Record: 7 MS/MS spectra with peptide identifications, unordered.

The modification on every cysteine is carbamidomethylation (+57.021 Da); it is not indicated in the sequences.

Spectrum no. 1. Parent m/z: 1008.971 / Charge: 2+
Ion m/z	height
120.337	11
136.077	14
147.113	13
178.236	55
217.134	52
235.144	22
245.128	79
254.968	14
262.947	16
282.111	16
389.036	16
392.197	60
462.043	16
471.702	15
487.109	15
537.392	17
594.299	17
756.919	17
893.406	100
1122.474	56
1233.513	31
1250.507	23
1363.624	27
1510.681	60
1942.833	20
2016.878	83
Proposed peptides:
  YVPFFLQDNPSDTSCVK: 90%
Modifications: only the fixed ones
Chemical formula: C91H133N21O29S
Share of listed intensity explained: 58%
Assigned peaks: 136.077 [immonium Y], 147.113 [y1], 235.144 [a2], 245.128 [b2-H2O], 392.197 [int PFF], 594.299 [y5], 893.406 [y8], 1122.474 [y10], 1233.513 [y11-NH3], 1250.507 [y11], 1363.624 [y12], 1510.681 [y13]

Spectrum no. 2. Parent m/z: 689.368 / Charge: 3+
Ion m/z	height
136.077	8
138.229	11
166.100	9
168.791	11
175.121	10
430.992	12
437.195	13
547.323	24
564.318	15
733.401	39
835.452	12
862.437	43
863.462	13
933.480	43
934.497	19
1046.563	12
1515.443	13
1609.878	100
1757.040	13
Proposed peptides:
  EVDLPPIAGQLAEWGTLTR: 90%
Modifications: none
Chemical formula: C93H148N24O29
Share of listed intensity explained: 71%
Assigned peaks: 175.121 [y1], 547.323 [y5], 564.318 [int PPIAGQ], 733.401 [y6], 835.452 [b8], 862.437 [y7], 933.480 [y8], 1046.563 [y9], 1609.878 [y15]

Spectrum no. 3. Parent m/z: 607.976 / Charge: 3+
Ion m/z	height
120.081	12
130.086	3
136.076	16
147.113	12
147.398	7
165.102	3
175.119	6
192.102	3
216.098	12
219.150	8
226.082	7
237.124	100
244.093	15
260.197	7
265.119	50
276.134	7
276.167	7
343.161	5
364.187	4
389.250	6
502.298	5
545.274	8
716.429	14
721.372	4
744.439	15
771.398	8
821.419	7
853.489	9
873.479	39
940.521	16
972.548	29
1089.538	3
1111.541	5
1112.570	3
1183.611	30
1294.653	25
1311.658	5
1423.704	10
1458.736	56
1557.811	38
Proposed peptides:
  TYVFQNESHTLGNALK: 99%
Modifications: none
Chemical formula: C81H124N22O26
Share of listed intensity explained: 68%
Assigned peaks: 120.081 [immonium F], 130.086 [y1-NH3], 136.076 [immonium Y], 147.113 [y1], 216.098 [int NE-CO], 226.082 [int NE-H2O], 237.124 [a2], 244.093 [int NE], 260.197 [y2], 265.119 [b2], 276.134 [int FQ], 364.187 [b3], 502.298 [y5], 716.429 [y7], 853.489 [y8], 940.521 [y9], 1183.611 [y11], 1311.658 [y12], 1458.736 [y13], 1557.811 [y14]

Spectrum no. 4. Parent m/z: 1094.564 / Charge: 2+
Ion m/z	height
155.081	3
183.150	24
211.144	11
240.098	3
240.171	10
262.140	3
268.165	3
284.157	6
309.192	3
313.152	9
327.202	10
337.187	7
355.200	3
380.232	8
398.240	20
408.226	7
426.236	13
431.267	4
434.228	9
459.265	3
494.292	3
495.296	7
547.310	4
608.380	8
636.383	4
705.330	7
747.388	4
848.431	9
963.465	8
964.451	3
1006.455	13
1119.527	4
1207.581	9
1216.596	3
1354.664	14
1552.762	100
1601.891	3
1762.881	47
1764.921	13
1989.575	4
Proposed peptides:
  ASGPIPLPTFLMDTAEITADK: 99%
Modifications: none
Chemical formula: C98H158N22O32S
Share of listed intensity explained: 75%
Assigned peaks: 155.081 [int GP], 183.150 [int PI-CO], 211.144 [int PI], 262.140 [y2], 268.165 [int GPI], 313.152 [b4], 355.200 [int SGPI], 398.240 [a5], 408.226 [b5-H2O], 426.236 [b5], 434.228 [y4], 547.310 [y5], 608.380 [a7], 636.383 [b7], 705.330 [int PTFLMD], 747.388 [y7], 848.431 [y8], 963.465 [y9], 1207.581 [y11], 1354.664 [y12], 1552.762 [y14], 1762.881 [y16]

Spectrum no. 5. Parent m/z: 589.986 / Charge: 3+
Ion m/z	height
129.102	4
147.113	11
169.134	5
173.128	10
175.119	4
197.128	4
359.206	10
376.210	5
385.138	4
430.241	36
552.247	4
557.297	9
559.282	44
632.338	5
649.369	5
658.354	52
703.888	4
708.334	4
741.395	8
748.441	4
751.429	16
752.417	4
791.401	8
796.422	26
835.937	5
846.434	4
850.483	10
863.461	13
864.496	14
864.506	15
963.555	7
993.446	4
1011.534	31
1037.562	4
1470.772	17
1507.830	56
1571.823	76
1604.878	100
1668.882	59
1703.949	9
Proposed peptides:
  VPTVRPAELM[+15.9949]VEASPR: 99%
Modifications: oxidation on M10
Chemical formula: C76H130N22O24S
Share of listed intensity explained: 69%
Assigned peaks: 169.134 [a2], 175.119 [y1], 197.128 [b2], 359.206 [y3], 430.241 [y4], 559.282 [y5], 658.354 [y6], 741.395 [y7-CH4SO], 850.483 [b8], 963.555 [b9], 1470.772 [y13], 1507.830 [y14-CH4SO], 1571.823 [y14], 1604.878 [y15-CH4SO], 1668.882 [y15]

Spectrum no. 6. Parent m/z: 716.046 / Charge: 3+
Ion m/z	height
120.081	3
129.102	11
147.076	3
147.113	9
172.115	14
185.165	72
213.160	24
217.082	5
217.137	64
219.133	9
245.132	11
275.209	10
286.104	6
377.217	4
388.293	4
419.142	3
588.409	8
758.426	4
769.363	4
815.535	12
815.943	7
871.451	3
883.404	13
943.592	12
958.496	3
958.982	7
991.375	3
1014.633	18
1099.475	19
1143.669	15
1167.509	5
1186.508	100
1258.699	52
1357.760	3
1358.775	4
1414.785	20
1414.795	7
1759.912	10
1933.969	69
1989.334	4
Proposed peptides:
  LVSSEDTGVDEAQVQSLLKK: 99%
Modifications: none
Chemical formula: C91H156N24O35
Share of listed intensity explained: 57%
Assigned peaks: 129.102 [y1-H2O], 147.113 [y1], 185.165 [a2], 213.160 [b2], 217.082 [int SE], 275.209 [y2], 388.293 [y3], 419.142 [int SSED], 588.409 [y5], 758.426 [y14++], 815.535 [y7], 815.943 [y15++], 871.451 [y16-H2O++], 943.592 [y8], 958.496 [y18-H2O++], 958.982 [y18-NH3++], 1014.633 [y9], 1143.669 [y10], 1258.699 [y11], 1357.760 [y12], 1358.775 [y12 isotope], 1414.795 [y13], 1759.912 [y16], 1933.969 [y18]

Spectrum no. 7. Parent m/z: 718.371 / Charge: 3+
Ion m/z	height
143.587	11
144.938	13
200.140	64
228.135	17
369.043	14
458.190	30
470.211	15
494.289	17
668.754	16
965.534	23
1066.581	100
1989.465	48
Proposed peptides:
  NIDDISSQTLTQELTSFLK: 90%
Modifications: none
Chemical formula: C93H153N23O35
Share of listed intensity explained: 64%
Assigned peaks: 200.140 [a2], 228.135 [b2], 458.190 [b4], 965.534 [y8], 1066.581 [y9]

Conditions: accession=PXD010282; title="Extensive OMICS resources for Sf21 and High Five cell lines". Species listed for the study: Spodoptera frugiperda and Trichoplusia ni. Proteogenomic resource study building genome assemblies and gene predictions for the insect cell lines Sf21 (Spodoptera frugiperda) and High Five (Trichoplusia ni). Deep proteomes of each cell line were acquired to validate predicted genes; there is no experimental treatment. Cleaved with trypsin. The peak lists were processed by MaxQuant, which moves fragments of known charge to their 1+ m/z.